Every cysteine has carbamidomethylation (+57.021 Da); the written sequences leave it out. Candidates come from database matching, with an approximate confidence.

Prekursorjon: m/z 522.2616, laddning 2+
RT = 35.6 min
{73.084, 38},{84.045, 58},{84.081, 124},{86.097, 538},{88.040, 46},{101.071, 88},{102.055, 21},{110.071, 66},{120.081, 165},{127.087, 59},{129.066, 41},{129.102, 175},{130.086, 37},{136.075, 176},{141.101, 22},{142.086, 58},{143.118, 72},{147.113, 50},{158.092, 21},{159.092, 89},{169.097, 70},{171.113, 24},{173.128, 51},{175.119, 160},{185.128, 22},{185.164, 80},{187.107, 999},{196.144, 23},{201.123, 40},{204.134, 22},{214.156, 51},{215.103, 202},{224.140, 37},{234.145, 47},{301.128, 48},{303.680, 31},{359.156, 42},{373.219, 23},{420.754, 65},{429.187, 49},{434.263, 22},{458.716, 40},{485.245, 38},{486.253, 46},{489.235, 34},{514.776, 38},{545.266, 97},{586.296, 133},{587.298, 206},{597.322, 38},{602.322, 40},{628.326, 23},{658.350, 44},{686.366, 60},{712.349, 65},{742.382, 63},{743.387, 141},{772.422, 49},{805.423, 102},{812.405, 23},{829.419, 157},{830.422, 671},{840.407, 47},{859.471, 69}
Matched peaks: [(88.04, "a1"), (120.08, "imm(F)"), (136.08, "imm(Y)"), (158.09, "y1-NH3"), (175.12, "y1"), (187.11, "a2"), (215.10, "b2"), (359.16, "b4"), (485.25, "y3"), (586.30, "y4"), (742.38, "y6"), (829.42, "y7")]
Candidates, best first:
1. DVSGVTYFR [99%]
Modifications: none; Formula: C47H70N12O15; Precursor error: +0.3 ppm; Backbone bonds with an ion: 6 of 8; Observed mass: 1042.509 Da

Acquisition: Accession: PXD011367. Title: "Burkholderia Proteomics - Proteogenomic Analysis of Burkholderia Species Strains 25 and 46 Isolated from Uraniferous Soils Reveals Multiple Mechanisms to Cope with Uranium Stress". In terms of species, the sample is from Burkholderia sp. H5.7(2011). The digesting enzyme was trypsin. Measured on Q Exactive.